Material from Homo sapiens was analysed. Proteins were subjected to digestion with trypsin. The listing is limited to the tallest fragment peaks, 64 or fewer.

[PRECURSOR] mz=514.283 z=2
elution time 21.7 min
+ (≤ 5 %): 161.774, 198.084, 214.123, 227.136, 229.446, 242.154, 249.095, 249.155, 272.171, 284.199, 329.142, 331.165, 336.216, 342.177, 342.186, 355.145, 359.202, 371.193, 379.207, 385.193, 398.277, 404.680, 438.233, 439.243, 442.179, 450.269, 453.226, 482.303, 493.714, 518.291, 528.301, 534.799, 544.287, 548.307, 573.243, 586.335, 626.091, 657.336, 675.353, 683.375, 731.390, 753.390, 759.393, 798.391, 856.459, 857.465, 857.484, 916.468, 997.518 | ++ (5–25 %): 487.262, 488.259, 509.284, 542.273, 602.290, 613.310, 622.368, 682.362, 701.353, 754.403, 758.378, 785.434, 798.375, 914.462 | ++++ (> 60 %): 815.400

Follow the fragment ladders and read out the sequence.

Charge 2+ and m/z 514.283 put the neutral mass of the precursor at 1026.551 Da.

y series, C-terminal residue first, counted from water plus a proton (19.018):
y2 272.171: +253.153 = possibly P + R (order not shown)
y3 359.202: +87.031 = S
y4 487.262: +128.060 = Q
y5 602.290: +115.028 = D
y6 701.353: +99.063 = V
y7 758.378: +57.025 = G
y8 815.400: +57.022 = G
y9 914.462: +99.062 = V
Remainder from the last y ion to MH+: 113.10 = L/I

From these steps alone: LVGGVDQS{253.153}. L = Leu or Ile.

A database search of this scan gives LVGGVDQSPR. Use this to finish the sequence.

PR weighs 253.154, for the gap of 253.153.
Total: 1026.546 Da calculated, 1026.551 Da from the precursor.

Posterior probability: 99%
Peak identities:
y8 815.40
y4 487.26
y5 602.29
y9 914.46
y7 758.38
y8-NH3 798.38
y6 701.35
y3 359.20
y2 272.17
y3-NH3 342.18